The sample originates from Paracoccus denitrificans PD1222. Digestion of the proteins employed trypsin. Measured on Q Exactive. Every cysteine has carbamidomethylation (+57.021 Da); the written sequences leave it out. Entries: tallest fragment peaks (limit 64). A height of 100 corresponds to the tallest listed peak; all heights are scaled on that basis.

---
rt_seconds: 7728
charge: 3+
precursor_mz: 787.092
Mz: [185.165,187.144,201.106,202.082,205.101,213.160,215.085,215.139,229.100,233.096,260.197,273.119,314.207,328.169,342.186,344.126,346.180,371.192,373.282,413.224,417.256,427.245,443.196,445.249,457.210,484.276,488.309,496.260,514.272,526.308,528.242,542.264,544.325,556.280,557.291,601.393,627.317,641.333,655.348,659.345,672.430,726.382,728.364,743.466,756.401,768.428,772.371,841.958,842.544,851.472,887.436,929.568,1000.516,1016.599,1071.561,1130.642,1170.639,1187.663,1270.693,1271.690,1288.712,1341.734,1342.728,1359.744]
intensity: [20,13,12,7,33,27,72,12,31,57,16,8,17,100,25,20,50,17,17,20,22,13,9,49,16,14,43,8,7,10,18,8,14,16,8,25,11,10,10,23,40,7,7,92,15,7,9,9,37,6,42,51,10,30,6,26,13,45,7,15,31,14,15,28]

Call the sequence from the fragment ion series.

The 3+ precursor at m/z 787.092 corresponds to a neutral mass of 2358.254 Da.

y fragments, read from the C-terminus, starting with one water and one proton (19.018):
y2 260.197: +241.179 = a gap consistent with K + L/I
y3 373.282: +113.085 = L/I
y4 488.309: +115.027 = D
y5 601.393: +113.084 = L/I
y6 672.430: +71.037 = A
y7 743.466: +71.036 = A
y8 842.544: +99.078 = V
y9 929.568: +87.024 = S
y10 1016.599: +87.031 = S
y11 1130.642: +114.043 = N
y12 1187.663: +57.021 = G
y13 1288.712: +101.049 = T
y14 1359.744: +71.032 = A
The gap from the last y ion to the whole peptide (MH+) is 999.52, which corresponds to a gap that this step does not resolve

b series, N-terminal residue first, counted from a proton (1.007):
b2 233.096: +232.089 = a gap consistent with M + T
b3 346.180: +113.084 = L/I
b4 445.249: +99.069 = V
b6 659.345: +214.096 = a gap consistent with D + V
b7 756.401: +97.056 = P
b8 887.436: +131.035 = M
b9 1000.516: +113.080 = L/I
b10 1071.561: +71.045 = A

Combined: {232.089}LV{214.096}PMLATGNSSVAALDL{241.179}. These steps give only the mass of each gap. Read L as L or I.

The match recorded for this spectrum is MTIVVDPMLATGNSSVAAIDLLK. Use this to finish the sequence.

Gap 232.089 -> MT (232.088)
Gap 214.096 -> VD (214.095)
Gap 241.179 -> LK (241.179)
Total: 2358.254 Da calculated, 2358.254 Da from the precursor.

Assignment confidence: 99%
Ions assigned: 260.20 -> y2+ | 373.28 -> y3+ | 187.14 -> y3++ | 488.31 -> y4+ | 601.39 -> y5+ | 672.43 -> y6+ | 743.47 -> y7+ | 842.54 -> y8+ | 929.57 -> y9+ | 1016.60 -> y10+ | 1130.64 -> y11+ | 1187.66 -> y12+ | 1288.71 -> y13+ | 1359.74 -> y14+ | 233.10 -> b2+ | 346.18 -> b3+ | 445.25 -> b4+ | 659.35 -> b6+ | 756.40 -> b7+ | 887.44 -> b8+ | 1000.52 -> b9+ | 1071.56 -> b10+ | 1170.64 -> y12-NH3+ | 1270.69 -> y13-H2O+ | 1271.69 -> y13-NH3+ | 1341.73 -> y14-H2O+ | 1342.73 -> y14-NH3+ | 841.96 -> y17-H2O++ | 215.09 -> b2-H2O+ | 328.17 -> b3-H2O+ | 526.31 -> b5-H2O+ | 641.33 -> b6-H2O+ | 205.10 -> a2+ | 417.26 -> a4+ | 185.17 -> internal-IV-CO | 201.11 -> internal-PM-CO | 202.08 -> internal-NS | 213.16 -> internal-IV | 215.14 -> internal-TI | 229.10 -> internal-PM | 273.12 -> internal-TGN | 314.21 -> internal-TIV | 342.19 -> internal-PML | 344.13 -> internal-DPM | 371.19 -> internal-AAID | 413.22 -> internal-PMLA | 443.20 -> internal-VDPM | 457.21 -> internal-DPML | 514.27 -> internal-PMLAT